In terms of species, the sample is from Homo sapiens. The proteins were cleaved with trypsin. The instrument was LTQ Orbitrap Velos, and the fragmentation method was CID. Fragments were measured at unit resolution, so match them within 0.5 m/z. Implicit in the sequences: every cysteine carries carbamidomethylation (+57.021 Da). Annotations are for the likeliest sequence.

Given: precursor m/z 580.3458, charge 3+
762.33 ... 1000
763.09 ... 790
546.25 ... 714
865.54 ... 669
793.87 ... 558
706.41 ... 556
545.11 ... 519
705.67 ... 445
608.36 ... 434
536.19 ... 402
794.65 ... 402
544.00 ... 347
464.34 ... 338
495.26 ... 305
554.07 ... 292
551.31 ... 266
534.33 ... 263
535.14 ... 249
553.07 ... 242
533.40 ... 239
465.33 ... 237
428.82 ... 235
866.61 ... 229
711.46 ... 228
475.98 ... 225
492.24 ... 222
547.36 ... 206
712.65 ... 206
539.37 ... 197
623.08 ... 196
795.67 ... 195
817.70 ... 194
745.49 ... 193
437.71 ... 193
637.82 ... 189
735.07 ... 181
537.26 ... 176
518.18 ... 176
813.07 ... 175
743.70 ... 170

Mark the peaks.
495.26: y4+ | 608.36: y5+ +L | 865.54: y7+ +AW | 546.25: y9++ +PQ | 637.82: y11++ +PS | 706.41: y12++ +K(+8.01) | 762.33: y13++ +L | 813.07: y14++ +T | 437.71: b8++ | 623.08: b11++ +AWL | 743.70: b13++ +QL | 866.61: y7+ isotope

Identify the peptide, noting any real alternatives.
NTLK(+8.01)PSPQAWLQLVK(+8.01), 99%

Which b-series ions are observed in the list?
b8, b11 and b13.

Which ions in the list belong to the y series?
y4, y5, y7, y9, y11, y12, y13 and y14.

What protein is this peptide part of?
E3 ubiquitin-protein ligase RNF213 (RNF213, Q63HN8), residues 3873 to 3887.